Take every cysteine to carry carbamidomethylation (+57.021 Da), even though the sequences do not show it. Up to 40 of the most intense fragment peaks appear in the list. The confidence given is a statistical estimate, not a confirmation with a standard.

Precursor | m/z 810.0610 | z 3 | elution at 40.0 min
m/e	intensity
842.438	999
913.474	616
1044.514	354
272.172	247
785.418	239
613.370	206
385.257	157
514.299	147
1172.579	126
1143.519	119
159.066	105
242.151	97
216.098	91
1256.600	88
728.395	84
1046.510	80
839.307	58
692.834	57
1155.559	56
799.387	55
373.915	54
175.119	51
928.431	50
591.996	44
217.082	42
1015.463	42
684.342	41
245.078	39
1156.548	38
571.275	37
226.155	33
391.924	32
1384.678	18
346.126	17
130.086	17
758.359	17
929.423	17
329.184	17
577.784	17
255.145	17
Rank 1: LPKN[+0.9840]ETDESQIQMAGGDVELPR
Confidence in the match: 99%
Intensity explained: 89%
Bond coverage: 15 of 21
Protein match: Complexin-3 (CPLX3, Q8WVH0)
Peak labels: y1 = 175.119; y2 = 272.172; y3 = 385.257; y4 = 514.299; y5 = 613.370; y6 = 728.395; y7 = 785.418; y8 = 842.438; y9 = 913.474; y10 = 1044.514; y11 = 1172.579; b7 = 799.387; b8 = 928.431; b9 = 1015.463; b10 = 1143.519; b11 = 1256.600; b12^2+ = 692.834; b13^2+ = 758.359; y2-NH3 = 255.145; y11-NH3 = 1155.559; y11-H2O^2+ = 577.784; internal SQ = 216.098; internal TD = 217.082; internal PK = 226.155; internal QI = 242.151; internal N[+0.9840]E = 245.078; internal SQI = 329.184; internal N[+0.9840]ET = 346.126; internal PKN[+0.9840]ET = 571.275

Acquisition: Sample organism: Homo sapiens. The proteins were cleaved with trypsin. Fragmented by HCD.